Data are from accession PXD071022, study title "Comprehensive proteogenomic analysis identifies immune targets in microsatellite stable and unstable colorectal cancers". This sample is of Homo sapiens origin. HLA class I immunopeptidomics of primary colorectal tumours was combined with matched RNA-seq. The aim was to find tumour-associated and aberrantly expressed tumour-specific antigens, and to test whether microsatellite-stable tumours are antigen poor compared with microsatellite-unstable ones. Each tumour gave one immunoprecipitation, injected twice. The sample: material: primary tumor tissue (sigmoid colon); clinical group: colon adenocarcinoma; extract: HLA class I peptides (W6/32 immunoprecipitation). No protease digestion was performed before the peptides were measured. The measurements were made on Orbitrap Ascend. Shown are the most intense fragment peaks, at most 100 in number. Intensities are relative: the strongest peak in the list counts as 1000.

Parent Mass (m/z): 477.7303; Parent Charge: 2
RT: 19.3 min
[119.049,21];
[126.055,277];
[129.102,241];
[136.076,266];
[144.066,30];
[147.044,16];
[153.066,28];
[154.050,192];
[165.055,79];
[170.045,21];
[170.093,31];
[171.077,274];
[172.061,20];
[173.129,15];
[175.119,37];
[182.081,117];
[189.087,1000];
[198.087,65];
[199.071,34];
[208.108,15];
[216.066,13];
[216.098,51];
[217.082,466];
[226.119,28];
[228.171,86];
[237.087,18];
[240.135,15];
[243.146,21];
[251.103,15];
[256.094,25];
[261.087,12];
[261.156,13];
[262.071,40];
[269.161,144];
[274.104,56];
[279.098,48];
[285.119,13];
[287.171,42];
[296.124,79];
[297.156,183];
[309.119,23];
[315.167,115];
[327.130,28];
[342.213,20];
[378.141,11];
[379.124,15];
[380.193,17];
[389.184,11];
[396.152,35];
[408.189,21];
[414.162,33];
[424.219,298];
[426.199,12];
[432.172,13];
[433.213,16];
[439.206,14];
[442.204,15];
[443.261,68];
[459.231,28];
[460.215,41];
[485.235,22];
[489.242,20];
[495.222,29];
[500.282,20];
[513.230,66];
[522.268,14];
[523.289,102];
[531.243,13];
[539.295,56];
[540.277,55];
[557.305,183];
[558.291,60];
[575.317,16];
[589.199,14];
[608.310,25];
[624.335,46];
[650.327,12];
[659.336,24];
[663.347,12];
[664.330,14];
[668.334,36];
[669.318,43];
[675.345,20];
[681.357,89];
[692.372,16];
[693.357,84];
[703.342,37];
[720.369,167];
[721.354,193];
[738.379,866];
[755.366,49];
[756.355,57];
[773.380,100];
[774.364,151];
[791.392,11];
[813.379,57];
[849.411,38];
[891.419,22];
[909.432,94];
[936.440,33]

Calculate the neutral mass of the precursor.
The neutral mass is 953.446 Da, from (m/z − 1.00728) × 2.

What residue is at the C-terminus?
Y, tyrosine.

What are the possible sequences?
SEGGTVKNY
ID confidence: confident, 99%

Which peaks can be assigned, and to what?
immonium Y at 136.076, y1 at 182.081, a2 at 189.087, GGT-H2O internal at 198.087, b2-H2O at 199.071, GGT internal at 216.098, b2 at 217.082, VK internal at 228.171, KN internal at 243.146, b3-H2O at 256.094, b3 at 274.104, y2-NH3 at 279.098, y2 at 296.124, GGTV internal at 315.167, VKN internal at 342.213, b5-H2O at 414.162, y3 at 424.219, b5 at 432.172, TVKN internal at 443.261, b6-H2O at 513.230, y4 at 523.289, b6 at 531.243, y5 at 624.335, b7 at 659.336, y6-H2O at 663.347, y6-NH3 at 664.330, y6 at 681.357, y7-H2O at 720.369, y7-NH3 at 721.354, y7 at 738.379, b8-H2O at 755.366, b8-NH3 at 756.355, b8 at 773.380, y8-H2O at 849.411

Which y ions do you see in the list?
y1, y2, y3, y4, y5, y6 and y7.

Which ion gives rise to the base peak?
Peak m/z 189.087 -> a2: the first 2 residues (SE), charge 1+, minus CO.

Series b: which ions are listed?
b2, b3, b5, b6, b7 and b8.